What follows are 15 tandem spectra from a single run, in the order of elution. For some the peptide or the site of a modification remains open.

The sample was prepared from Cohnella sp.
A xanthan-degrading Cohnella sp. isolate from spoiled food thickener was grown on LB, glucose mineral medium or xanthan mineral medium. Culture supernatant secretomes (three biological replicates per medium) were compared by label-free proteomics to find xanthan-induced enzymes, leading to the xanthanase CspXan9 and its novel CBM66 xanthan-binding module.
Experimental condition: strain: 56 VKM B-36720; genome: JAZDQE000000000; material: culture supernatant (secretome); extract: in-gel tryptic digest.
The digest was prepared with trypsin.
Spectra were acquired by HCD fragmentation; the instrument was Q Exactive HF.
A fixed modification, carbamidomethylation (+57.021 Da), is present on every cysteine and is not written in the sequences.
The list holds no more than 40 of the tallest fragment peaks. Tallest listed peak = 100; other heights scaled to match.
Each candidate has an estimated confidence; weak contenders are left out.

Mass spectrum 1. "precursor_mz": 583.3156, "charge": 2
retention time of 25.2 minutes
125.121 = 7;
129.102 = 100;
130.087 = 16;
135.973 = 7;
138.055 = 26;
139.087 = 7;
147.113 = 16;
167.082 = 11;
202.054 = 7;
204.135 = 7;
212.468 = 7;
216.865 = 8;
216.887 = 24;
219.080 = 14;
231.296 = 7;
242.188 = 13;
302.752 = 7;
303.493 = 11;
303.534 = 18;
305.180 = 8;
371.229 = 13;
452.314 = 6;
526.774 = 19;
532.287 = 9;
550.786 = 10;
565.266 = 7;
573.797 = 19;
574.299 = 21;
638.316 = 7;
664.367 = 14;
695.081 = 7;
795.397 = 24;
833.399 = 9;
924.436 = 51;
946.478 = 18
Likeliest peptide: LKEFQQSTGK
Probability correct: 90%
Calculated monoisotopic mass: 1164.6139 Da
Bond coverage: 6 of 9
Neutral mass: 1164.617 Da
Fragment matches: y1-H2O at 129.102 | y1-NH3 at 130.087 | y1 at 147.113 | y2 at 204.135 | b2 at 242.188 | y3 at 305.180 | b3 at 371.229 | y9^2 at 526.774 | prec-H2O^2 at 574.299 | y7 at 795.397 | y8 at 924.436

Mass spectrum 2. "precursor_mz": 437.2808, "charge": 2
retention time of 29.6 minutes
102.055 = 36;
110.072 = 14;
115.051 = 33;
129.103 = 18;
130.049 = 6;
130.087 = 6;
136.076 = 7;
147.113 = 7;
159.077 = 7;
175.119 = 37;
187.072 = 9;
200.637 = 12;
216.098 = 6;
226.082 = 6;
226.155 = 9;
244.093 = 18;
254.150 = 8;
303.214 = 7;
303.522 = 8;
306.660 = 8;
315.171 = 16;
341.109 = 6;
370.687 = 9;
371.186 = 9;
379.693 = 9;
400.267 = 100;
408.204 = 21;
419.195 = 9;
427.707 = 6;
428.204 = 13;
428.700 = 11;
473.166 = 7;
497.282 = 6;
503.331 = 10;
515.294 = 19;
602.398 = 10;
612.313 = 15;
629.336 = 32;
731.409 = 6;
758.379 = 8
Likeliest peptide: ASLVLSKR
Probability correct: 85%
Calculated monoisotopic mass: 872.5444 Da
Bond coverage: 5 of 7
Neutral mass: 872.547 Da
Fragment matches: b2 at 159.077 | y1 at 175.119 | b3-H2O at 254.150 | y2 at 303.214 | y4 at 503.331 | y5 at 602.398

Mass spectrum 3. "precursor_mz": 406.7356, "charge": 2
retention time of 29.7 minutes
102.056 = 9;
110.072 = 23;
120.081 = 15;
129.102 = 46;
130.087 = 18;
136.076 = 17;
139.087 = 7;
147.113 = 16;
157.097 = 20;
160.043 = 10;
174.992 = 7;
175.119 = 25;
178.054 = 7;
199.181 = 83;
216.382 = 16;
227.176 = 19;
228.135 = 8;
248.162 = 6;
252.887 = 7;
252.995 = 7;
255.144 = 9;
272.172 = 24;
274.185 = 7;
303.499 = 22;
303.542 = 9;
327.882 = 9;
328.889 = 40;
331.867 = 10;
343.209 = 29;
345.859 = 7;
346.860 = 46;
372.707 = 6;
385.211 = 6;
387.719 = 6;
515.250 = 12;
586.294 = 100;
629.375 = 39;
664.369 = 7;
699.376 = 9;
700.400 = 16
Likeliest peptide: LIAGDAPR
Probability correct: 95%
Calculated monoisotopic mass: 811.4552 Da
Bond coverage: 5 of 7
Neutral mass: 811.457 Da
Fragment matches: y1 at 175.119 | a2 at 199.181 | b2 at 227.176 | y2-NH3 at 255.144 | y2 at 272.172 | y3 at 343.209 | y6 at 586.294 | y7 at 699.376

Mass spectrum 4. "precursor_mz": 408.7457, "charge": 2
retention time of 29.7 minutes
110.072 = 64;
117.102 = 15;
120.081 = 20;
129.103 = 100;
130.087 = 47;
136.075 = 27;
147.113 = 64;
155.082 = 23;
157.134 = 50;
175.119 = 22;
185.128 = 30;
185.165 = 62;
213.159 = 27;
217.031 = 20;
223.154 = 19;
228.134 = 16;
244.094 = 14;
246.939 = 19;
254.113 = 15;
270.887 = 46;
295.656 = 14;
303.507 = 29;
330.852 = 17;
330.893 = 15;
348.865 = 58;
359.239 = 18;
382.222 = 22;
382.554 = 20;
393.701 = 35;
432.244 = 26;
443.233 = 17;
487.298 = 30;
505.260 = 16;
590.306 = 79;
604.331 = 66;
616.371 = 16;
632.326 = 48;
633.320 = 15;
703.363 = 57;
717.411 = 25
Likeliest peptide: VLVEASAK
Probability correct: 80%
Neutral mass: 815.477 Da
Fragment matches: y1-H2O at 129.103 | y1-NH3 at 130.087 | y1 at 147.113 | a2 at 185.165 | b2 at 213.159 | y5 at 505.260 | y6 at 604.331 | y7 at 717.411

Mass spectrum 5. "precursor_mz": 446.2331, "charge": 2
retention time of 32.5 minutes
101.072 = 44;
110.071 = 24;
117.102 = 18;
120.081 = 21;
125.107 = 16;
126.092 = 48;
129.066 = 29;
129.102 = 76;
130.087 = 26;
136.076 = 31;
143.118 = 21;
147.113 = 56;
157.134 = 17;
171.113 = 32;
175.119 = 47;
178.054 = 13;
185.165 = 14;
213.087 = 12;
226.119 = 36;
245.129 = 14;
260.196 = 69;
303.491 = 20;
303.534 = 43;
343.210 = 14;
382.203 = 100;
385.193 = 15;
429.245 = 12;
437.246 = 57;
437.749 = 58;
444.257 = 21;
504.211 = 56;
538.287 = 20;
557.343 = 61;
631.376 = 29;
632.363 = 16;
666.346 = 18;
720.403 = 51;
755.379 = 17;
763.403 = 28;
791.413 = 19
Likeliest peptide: GAPQYDIK
Probability correct: 55%
Other possibilities: GAPQYDLK (25%)
The sequence fits with Ile and with Leu.
Neutral mass: 890.452 Da
Fragment matches, assuming the first: a2 at 101.072 | b2 at 129.066 | y1-H2O at 129.102 | y1-NH3 at 130.087 | immonium Y at 136.076 | y1 at 147.113 | b3 at 226.119 | y2 at 260.196 | y6^2 at 382.203 | int PQYD at 504.211 | y4 at 538.287 | y5 at 666.346 | y6 at 763.403

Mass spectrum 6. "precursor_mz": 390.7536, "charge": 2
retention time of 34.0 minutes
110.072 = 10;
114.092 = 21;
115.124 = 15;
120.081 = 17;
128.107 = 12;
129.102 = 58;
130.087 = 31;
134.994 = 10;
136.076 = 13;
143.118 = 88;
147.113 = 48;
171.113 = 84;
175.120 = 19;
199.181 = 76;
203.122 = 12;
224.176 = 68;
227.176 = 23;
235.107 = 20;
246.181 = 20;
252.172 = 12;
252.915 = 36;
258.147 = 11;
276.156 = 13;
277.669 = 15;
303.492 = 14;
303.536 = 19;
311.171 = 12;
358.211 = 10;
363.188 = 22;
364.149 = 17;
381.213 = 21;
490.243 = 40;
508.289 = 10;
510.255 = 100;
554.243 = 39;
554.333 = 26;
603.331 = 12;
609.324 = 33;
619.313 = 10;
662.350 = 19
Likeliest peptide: no peptide assigned
Neutral mass: 779.493 Da

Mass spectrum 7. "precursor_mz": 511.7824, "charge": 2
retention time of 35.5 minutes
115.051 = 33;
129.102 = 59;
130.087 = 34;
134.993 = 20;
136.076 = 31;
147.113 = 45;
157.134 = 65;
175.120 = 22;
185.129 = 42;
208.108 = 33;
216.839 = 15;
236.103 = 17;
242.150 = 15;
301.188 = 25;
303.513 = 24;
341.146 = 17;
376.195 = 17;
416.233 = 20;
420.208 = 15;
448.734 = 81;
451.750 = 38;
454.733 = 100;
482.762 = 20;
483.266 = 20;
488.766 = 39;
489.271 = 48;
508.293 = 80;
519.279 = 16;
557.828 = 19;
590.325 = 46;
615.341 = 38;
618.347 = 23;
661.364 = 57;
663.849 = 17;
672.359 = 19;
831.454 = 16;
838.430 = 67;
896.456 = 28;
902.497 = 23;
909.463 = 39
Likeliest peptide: LAGYVVEGSK
Probability correct: 98%
Calculated monoisotopic mass: 1021.5444 Da
Bond coverage: 7 of 9
Neutral mass: 1021.550 Da
Fragment matches: y1-H2O at 129.102 | y1-NH3 at 130.087 | immonium Y at 136.076 | y1 at 147.113 | a2 at 157.134 | b2 at 185.129 | b3 at 242.150 | y4 at 420.208 | y5 at 519.279 | y6 at 618.347 | y8 at 838.430 | y9 at 909.463

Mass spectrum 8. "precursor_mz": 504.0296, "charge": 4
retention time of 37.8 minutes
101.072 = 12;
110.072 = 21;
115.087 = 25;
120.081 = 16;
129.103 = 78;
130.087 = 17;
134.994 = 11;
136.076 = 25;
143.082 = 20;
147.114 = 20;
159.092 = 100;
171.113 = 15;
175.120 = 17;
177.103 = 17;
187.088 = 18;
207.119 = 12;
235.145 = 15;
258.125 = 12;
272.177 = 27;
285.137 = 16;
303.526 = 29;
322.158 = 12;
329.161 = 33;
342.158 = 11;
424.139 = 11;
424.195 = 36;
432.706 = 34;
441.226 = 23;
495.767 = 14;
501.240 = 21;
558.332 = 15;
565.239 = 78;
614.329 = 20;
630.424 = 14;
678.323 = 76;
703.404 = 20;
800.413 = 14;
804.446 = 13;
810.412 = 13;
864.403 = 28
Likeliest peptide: HFGVSNQKPM[Oxidation]QIELLKK
Probability correct: 90%
Calculated monoisotopic mass: 2012.0877 Da
Bond coverage: 6 of 16
Neutral mass: 2012.089 Da
Fragment matches: immonium Q at 101.072 | immonium H at 110.072 | immonium F at 120.081 | y1-H2O at 129.103 | y1-NH3 at 130.087 | y1 at 147.114 | b2 at 285.137 | b3 at 342.158 | b4 at 441.226 | y9^2 at 558.332 | y5 at 630.424

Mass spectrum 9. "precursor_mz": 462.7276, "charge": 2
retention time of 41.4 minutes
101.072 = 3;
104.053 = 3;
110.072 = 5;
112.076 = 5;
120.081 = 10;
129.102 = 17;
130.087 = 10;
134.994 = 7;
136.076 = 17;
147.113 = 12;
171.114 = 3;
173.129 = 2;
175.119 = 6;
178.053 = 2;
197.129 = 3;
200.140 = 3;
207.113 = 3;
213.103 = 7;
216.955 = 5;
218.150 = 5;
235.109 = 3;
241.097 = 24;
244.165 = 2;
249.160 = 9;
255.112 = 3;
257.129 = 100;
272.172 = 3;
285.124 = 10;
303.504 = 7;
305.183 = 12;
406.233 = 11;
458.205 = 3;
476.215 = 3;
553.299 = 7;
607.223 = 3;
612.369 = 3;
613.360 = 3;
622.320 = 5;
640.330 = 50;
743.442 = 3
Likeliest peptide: no reliable match
Neutral mass: 923.441 Da

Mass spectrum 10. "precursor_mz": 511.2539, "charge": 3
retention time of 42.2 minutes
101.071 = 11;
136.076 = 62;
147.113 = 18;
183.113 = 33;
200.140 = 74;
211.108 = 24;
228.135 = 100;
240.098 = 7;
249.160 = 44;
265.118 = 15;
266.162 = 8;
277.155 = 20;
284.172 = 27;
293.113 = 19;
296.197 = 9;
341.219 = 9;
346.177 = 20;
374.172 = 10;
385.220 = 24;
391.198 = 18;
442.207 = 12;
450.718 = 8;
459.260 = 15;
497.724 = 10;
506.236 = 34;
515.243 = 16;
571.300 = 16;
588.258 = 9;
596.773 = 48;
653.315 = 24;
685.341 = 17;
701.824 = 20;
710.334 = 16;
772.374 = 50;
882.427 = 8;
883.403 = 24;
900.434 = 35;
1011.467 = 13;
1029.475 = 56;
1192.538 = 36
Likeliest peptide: unidentified
Neutral mass: 1530.740 Da

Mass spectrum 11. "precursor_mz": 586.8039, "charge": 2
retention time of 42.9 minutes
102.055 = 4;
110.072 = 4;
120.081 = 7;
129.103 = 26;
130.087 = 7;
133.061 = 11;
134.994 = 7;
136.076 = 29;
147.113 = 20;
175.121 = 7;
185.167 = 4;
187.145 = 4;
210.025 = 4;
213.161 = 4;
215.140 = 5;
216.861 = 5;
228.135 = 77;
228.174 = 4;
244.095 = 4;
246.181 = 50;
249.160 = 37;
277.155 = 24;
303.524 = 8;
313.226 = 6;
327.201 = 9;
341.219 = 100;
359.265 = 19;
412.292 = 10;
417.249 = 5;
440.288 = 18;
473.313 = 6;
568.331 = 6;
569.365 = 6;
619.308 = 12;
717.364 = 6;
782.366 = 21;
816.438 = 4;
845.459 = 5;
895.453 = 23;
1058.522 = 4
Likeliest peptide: unknown
Neutral mass: 1171.593 Da

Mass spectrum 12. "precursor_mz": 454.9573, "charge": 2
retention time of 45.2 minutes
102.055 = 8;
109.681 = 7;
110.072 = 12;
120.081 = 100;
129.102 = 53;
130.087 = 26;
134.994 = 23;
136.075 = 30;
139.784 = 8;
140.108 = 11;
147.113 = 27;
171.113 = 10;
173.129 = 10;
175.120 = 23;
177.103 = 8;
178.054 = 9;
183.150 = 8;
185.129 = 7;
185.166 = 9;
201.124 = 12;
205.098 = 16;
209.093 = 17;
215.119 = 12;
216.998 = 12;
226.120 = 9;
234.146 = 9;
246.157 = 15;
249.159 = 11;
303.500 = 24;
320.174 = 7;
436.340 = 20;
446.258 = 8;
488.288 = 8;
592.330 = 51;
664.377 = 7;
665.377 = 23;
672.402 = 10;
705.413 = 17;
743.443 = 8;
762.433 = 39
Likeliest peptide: unknown
Neutral mass: 907.900 Da

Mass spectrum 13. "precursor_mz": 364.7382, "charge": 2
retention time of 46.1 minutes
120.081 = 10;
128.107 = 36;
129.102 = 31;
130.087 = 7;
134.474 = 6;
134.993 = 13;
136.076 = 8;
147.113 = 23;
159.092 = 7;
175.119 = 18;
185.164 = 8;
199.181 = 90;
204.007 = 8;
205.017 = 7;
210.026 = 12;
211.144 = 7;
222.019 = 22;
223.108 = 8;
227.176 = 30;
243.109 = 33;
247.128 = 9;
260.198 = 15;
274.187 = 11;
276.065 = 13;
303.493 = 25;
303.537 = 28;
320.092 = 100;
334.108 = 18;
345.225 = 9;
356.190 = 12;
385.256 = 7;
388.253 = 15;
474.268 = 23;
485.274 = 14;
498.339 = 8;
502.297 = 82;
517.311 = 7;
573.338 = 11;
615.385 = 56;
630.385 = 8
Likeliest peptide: LLNGALK
Probability correct: 90%
Calculated monoisotopic mass: 727.4592 Da
Bond coverage: 5 of 6
Neutral mass: 727.462 Da
Fragment matches: y1-H2O at 129.102 | y1-NH3 at 130.087 | y1 at 147.113 | a2 at 199.181 | b2 at 227.176 | int NGA at 243.109 | y2 at 260.198 | y4 at 388.253 | y5-NH3 at 485.274 | y5 at 502.297 | y6 at 615.385

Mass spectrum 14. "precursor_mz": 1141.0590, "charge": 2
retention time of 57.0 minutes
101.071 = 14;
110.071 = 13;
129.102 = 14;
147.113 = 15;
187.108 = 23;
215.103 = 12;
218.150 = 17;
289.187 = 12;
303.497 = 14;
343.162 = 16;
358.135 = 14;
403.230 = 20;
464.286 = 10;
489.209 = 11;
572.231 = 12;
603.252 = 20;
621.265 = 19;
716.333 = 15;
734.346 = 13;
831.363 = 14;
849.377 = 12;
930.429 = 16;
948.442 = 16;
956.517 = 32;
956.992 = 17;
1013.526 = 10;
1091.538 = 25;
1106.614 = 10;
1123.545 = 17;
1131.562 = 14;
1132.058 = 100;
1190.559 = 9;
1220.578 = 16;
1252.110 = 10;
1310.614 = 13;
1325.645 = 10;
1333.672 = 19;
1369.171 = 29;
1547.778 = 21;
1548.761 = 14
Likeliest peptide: not identified
Neutral mass: 2280.103 Da

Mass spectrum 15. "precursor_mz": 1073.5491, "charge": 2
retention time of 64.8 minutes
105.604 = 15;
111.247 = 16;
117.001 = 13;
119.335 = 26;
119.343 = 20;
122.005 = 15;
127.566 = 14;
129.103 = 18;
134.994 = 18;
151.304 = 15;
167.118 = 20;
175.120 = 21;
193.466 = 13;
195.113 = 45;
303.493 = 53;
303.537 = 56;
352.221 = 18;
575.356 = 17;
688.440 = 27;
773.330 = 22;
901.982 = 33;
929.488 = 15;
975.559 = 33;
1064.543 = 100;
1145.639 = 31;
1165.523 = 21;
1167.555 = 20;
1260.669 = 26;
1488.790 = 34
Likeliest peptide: EVDGEKDIDAVTADISSLLR
Probability correct: 90%
Calculated monoisotopic mass: 2145.0801 Da
Bond coverage: 9 of 19
Neutral mass: 2145.084 Da
Fragment matches: y1 at 175.120 | y5 at 575.356 | y6 at 688.440 | b7 at 773.330 | y17^2 at 901.982 | y9 at 975.559 | prec-H2O^2 at 1064.543 | y11 at 1145.639 | y12 at 1260.669 | y14 at 1488.790